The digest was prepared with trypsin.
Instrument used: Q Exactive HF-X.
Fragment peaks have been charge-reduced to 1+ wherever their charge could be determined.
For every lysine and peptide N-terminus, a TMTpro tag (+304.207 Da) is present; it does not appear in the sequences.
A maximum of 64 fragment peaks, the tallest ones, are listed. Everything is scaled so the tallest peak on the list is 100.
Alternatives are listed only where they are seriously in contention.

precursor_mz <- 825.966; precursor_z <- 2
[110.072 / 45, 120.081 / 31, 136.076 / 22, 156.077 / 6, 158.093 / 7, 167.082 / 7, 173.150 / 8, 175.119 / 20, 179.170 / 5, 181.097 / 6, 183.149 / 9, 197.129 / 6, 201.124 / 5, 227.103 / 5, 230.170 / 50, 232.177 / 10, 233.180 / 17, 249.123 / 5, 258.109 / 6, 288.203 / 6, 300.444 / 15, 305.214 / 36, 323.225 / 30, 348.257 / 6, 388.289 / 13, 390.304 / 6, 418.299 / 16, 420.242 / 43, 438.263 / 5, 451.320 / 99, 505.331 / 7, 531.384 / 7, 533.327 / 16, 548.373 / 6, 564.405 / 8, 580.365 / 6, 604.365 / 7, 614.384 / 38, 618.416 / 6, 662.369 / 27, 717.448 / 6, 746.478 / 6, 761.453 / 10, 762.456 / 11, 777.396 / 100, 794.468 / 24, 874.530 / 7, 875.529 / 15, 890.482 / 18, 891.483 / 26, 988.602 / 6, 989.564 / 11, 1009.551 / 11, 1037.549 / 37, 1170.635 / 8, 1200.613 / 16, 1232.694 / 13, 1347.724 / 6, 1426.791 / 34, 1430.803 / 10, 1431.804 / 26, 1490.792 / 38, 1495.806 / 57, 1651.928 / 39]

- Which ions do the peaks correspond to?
  imm. F	120.08
imm. Y	136.08
whole tag	305.21
b1+	420.24
y1+	451.32
a2+	505.33
b2+	533.33
y2+	614.38
b3+	662.37
y3+	761.45
b4+	777.40
y4+	874.53
b5+	890.48
y5+	989.56
a6+	1009.55
b6+	1037.55
b7+	1200.61

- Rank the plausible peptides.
  DLEDLFYK
Estimated confidence: very strong

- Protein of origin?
  Serine/arginine-rich splicing factor 9 (SRSF9, Q13242), residues 29 to 36.

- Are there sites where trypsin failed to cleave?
  Zero.

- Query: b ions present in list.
  b1, b2, b3, b4, b5, b6 and b7.

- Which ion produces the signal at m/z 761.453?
  The ion y3+ gives the peak at m/z 761.453; it corresponds to the last 3 residues (FYK), charge 1+.